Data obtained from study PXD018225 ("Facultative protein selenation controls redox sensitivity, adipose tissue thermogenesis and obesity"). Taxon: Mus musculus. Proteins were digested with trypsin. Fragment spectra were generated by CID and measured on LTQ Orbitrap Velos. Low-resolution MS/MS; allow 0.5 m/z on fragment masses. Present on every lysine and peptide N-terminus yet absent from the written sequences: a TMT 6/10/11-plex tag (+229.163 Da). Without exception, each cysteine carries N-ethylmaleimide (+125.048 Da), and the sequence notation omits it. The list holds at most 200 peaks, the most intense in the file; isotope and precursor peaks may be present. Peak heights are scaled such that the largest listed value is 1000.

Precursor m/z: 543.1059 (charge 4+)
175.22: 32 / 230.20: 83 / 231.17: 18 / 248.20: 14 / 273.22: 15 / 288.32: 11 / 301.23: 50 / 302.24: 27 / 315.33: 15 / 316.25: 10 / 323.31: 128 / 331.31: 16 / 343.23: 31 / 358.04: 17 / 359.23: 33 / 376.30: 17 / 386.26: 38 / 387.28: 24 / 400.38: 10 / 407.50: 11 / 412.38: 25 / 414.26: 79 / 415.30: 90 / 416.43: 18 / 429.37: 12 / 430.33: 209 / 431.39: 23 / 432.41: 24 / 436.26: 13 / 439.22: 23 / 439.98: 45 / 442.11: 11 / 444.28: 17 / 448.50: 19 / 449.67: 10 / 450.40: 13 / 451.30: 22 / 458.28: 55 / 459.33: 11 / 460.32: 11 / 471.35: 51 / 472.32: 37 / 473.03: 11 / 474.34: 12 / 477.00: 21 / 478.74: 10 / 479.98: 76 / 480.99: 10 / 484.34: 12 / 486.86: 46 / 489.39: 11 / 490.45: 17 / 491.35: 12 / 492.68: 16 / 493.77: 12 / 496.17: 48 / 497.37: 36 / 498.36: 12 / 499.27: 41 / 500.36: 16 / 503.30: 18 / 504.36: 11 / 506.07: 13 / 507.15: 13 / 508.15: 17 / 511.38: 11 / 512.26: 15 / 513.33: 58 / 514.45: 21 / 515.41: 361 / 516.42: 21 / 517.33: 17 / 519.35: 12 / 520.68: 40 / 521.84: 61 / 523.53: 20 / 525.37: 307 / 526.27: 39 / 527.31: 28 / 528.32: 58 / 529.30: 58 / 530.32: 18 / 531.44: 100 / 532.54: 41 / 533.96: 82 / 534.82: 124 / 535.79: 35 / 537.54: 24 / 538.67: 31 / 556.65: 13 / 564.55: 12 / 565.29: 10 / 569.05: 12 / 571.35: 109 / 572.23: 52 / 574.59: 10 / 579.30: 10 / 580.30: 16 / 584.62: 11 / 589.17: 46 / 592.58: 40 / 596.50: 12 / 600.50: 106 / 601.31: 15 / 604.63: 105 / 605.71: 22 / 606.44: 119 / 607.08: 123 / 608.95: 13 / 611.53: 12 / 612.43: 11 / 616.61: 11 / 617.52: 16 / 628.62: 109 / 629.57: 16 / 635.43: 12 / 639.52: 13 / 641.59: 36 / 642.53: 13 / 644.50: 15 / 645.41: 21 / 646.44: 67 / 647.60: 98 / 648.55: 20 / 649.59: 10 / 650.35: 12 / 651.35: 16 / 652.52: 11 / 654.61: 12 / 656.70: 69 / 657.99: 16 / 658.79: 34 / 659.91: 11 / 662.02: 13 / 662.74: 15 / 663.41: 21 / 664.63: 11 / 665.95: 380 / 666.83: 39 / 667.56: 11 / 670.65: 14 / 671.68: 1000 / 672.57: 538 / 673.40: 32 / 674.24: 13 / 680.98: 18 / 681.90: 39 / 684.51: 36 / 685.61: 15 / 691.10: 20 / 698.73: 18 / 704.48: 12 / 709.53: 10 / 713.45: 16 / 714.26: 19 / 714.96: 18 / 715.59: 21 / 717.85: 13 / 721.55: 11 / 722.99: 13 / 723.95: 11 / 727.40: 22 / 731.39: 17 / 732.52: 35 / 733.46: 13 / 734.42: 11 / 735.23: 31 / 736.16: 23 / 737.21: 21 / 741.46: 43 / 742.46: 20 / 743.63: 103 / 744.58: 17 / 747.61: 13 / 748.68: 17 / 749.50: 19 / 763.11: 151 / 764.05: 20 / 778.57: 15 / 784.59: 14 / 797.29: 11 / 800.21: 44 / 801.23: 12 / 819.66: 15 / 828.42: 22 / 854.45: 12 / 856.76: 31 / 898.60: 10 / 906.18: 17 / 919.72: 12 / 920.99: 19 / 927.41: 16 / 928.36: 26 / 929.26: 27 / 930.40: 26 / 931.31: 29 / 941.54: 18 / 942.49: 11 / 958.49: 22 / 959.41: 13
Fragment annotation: 175.22: y1 +R, 645.41: y3 +IK, 323.31: y3^2, 958.49: y6 +PSE, 743.63: y9^2 +GLK, 533.96: y10^3 +L, 604.63: y12^3 +VL, 359.23: b1 +E, 458.28: b2 +V, 571.35: b3 +L, 684.51: b4 +L, 741.46: b5 +G, 606.44: b7^2 +LK, 763.11: b10^2 +PSE, 665.95: b12^3 +IK, 515.41: y2-NH3, 430.33: a2, 459.33: b2 M+1, 516.42: y2-NH3 M+1, 572.23: b3 M+1, 685.61: b4 M+1, 742.46: b5 M+1, 959.41: y6 M+1
First choice: EVLLGLKPSEIKR 99%
Modifications: only the fixed ones
Formula: C91[13C]12H180N21[15N]3O25
Calculated mass: 2168.3865 Da
Intensity explained: 25%
Bonds covered: 8 of 12
Protein's organism: Mus musculus
Residues whose order the peaks leave open: L6-K7, P8-E10, I11-K12